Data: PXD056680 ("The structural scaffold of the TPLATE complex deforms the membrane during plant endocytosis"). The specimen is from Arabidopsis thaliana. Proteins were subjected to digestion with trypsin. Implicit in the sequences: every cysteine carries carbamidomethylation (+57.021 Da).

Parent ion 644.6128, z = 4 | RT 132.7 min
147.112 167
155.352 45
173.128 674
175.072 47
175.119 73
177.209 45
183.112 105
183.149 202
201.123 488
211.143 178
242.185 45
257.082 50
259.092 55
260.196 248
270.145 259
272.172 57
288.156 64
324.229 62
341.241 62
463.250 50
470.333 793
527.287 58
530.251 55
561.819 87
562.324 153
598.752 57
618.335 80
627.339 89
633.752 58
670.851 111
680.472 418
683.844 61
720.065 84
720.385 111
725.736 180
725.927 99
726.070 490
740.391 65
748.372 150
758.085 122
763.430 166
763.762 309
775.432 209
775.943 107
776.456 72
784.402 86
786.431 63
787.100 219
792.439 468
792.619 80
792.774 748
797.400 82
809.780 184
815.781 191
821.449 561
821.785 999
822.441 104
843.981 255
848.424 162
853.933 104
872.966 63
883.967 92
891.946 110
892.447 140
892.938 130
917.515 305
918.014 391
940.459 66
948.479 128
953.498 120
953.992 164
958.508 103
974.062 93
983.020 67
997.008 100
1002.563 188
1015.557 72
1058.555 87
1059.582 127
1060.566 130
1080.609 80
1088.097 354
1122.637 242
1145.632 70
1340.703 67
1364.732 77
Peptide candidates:
* ISSLGNGLFHVRTAPSEEPIPILK: near certain, 99%
PTMs: none
Elemental formula: C117H191N31O34
Mass error: +2.0 ppm
Cleavages seen: 16 of 23
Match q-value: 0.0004
Measured neutral mass: 2574.422 Da
Residues the ladder does not order: H10-A14, P15-E17, P21-I22
Ion assignments: 147.112 -> y1, 173.128 -> a2, 175.072 -> internal SS, 183.112 -> b2-H2O, 183.149 -> internal PI-CO, 201.123 -> b2, 211.143 -> internal PI, 242.185 -> y2-H2O, 259.092 -> internal EE, 260.196 -> y2, 270.145 -> b3-H2O, 288.156 -> b3, 324.229 -> internal IPI, 470.333 -> y4, 561.819 -> y10++, 680.472 -> y6, 725.736 -> y20+++, 763.430 -> y21+++, 763.762 -> y21+++ M+1, 792.439 -> y22+++, 792.774 -> y22+++ M+1, 821.449 -> y23+++, 821.785 -> y23+++ M+1, 843.981 -> y15++, 883.967 -> b17++, 917.515 -> y16++, 918.014 -> y16++ M+1, 948.479 -> b18++, 974.062 -> y17++, 997.008 -> b19++, 1002.563 -> y18++, 1059.582 -> y19++, 1088.097 -> y20++, 1122.637 -> y10, 1364.732 -> b13-H2O